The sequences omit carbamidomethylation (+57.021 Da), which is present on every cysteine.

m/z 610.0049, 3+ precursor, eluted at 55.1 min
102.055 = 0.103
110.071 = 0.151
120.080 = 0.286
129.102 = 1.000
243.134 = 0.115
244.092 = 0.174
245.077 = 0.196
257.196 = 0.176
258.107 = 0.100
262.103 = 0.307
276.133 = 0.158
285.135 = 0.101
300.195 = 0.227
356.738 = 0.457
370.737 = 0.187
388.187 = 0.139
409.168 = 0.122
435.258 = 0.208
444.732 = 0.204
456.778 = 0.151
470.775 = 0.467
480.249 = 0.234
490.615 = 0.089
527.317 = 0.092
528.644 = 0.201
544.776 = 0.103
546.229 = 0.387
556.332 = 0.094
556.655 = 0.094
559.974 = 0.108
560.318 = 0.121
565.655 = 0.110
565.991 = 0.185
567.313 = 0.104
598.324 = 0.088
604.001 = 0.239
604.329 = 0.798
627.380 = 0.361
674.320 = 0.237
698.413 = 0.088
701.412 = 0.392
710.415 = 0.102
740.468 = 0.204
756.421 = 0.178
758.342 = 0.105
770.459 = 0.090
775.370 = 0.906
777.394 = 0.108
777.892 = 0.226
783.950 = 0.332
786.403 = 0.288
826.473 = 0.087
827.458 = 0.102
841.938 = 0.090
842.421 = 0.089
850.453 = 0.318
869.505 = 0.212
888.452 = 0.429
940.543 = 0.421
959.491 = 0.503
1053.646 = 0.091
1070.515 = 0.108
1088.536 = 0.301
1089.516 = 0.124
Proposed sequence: KKQELLEALTKHFQD - 99%
PTMs: none
Calculated monoisotopic mass: 1826.9890 Da
Precursor mass error: +2.1 ppm
Cleavages seen: 11 of 14
Residues whose order the peaks leave open: Q3-L5, Q14-D15
Assigned peaks: 102.055 [E immonium], 110.071 [H immonium], 120.080 [F immonium], 129.102 [b2^2], 243.134 [internal-EL], 244.092 [y2-18], 245.077 [y2-17], 257.196 [b2], 258.107 [internal-QE], 262.103 [y2], 276.133 [internal-FQ], 285.135 [internal-HF], 370.737 [b6^2], 388.187 [y6^2], 409.168 [y3], 435.258 [b7^2], 444.732 [y7^2], 470.775 [b8^2], 480.249 [y8^2], 527.317 [b9^2], 544.776 [y9^2], 546.229 [y4], 604.001 [prec-18^3], 604.329 [prec-17^3], 627.380 [b5], 674.320 [y5], 701.412 [b12-18^2], 710.415 [b12^2], 740.468 [b6], 758.342 [y6-17], 775.370 [y6], 777.394 [y13-18^2], 777.892 [y13-17^2], 783.950 [b13^2], 786.403 [y13^2], 841.938 [y14-17^2], 850.453 [y14^2], 869.505 [b7], 888.452 [y7], 940.543 [b8], 959.491 [y8], 1070.515 [y9-18], 1088.536 [y9]

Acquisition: Species sampled: Homo sapiens. The data were collected using HCD fragmentation.